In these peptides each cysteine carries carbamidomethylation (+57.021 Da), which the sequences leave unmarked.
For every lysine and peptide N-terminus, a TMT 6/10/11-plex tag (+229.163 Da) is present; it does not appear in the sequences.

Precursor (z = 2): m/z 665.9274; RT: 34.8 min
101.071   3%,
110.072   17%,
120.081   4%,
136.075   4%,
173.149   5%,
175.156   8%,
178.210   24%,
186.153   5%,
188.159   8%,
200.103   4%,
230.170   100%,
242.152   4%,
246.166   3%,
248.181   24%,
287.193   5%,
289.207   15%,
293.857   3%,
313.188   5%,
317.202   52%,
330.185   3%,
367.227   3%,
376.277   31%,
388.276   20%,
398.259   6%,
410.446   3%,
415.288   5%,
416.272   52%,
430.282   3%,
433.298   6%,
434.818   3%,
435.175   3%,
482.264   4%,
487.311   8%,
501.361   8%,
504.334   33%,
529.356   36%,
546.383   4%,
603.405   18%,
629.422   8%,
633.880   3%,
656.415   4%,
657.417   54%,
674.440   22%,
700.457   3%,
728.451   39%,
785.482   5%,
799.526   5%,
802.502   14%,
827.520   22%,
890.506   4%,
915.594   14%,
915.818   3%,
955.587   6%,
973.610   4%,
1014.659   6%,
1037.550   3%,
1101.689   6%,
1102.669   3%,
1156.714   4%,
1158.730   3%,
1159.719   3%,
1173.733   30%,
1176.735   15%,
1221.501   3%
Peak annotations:
376.277 y1 +K
504.334 y2 +Q
603.405 y3 +V
674.440 y4 +A
802.502 y5 +Q
915.594 y6 +L
1014.659 y7 +V
317.202 b1 +S
416.272 b2 +V
529.356 b3 +L
657.417 b4 +Q
728.451 b5 +A
827.520 b6 +V
955.587 b7 +Q
487.311 y2-17
785.482 y5-17
398.259 b2-18
289.207 a1
388.276 a2
501.361 a3
629.422 a4
700.457 a5
799.526 a6
200.103 internal QA
242.152 internal LQ
313.188 internal LQA
101.071 imm. Q
230.170 intact tag
Rank 1: SVLQAVQK (50%); else SVIQAVQK (50%)
Observed mass: 1329.840 Da

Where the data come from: The sample derives from Mus musculus. Proteins were proteolysed with trypsin. Instrument: LTQ Orbitrap Elite; fragmentation: HCD.